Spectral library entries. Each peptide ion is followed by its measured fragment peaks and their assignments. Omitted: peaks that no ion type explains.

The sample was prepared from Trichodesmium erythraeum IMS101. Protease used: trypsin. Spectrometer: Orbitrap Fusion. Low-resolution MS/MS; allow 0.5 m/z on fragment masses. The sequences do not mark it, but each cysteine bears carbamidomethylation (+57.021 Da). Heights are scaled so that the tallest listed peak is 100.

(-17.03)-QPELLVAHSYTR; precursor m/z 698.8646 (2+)
276.1 34 y2
338.1 75 b3
423.2 35 a4
433.2 14 b4-H2O
439.2 12 y3
451.2 46 b4
452.2 15 b4 iso1
526.2 14 y4
564.2 23 b5
663.2 32 y5
664.4 13 y5 iso1
734.3 100 y6
735.3 32 y6 iso1
833.3 61 y7
834.4 36 y7 iso1
946.5 19 y8
Probability: 0.99

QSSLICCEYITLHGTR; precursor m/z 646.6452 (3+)
136.1 27 immonium Y
175.1 10 y1
198.1 8 b2-H2O
199.1 12 b2-NH3
216.1 10 b2
235.6 9 y4²⁺
285.1 8 b3-H2O
321.1 19 y8³⁺
333.2 42 y3
342.7 10 y6²⁺
398.2 20 b4-H2O
399.2 23 y7²⁺ or b4-NH3
470.2 66 y4
471.2 18 y4 iso1
511.3 21 b5-H2O
583.3 34 y5
584.3 17 y5 iso1
684.3 100 y6
685.3 50 y6 iso1
705.8 18 y11²⁺
797.4 74 y7
798.4 44 y7 iso1
942.5 24 y8-H2O
943.5 18 y8-H2O iso1
960.4 58 y8
1089.5 30 y9
1124.4 8 b9-NH3
1249.5 17 y10
Probability: 0.99

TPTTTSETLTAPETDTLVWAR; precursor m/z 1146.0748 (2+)
171.1 13 a2
175.2 8 y1
199.1 13 b2
246.2 8 y2
282.1 21 b3-H2O
383.1 18 b4-H2O
401.2 12 b4
432.2 15 y3
514.2 10 y4-NH3
531.3 16 y4
571.2 10 b6-H2O
589.3 13 b6
728.4 12 y6-NH3
745.4 33 y6
801.4 24 b8-H2O
802.4 8 b8-H2O iso1
819.3 15 b8
914.4 10 b9-H2O
1187.6 100 y10
1188.5 74 y10 iso1
1258.5 48 y11
1259.5 33 y11 iso1
1359.6 37 y12
1472.7 24 y13
1473.7 18 y13 iso1
Probability: 0.99

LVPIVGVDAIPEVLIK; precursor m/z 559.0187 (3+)
129.2 5 y1-H2O
147.0 6 y1
185.1 24 a2
213.2 11 b2
260.1 4 y2
310.2 11 b3
349.7 29 y6²⁺
373.2 8 y3
423.3 5 b4
472.3 14 y4
473.3 4 y4 iso1
522.3 5 b5
601.3 7 y5
652.3 14 b13²⁺
698.4 100 y6
699.4 32 y6 iso1
997.6 6 y9
Probability: 0.99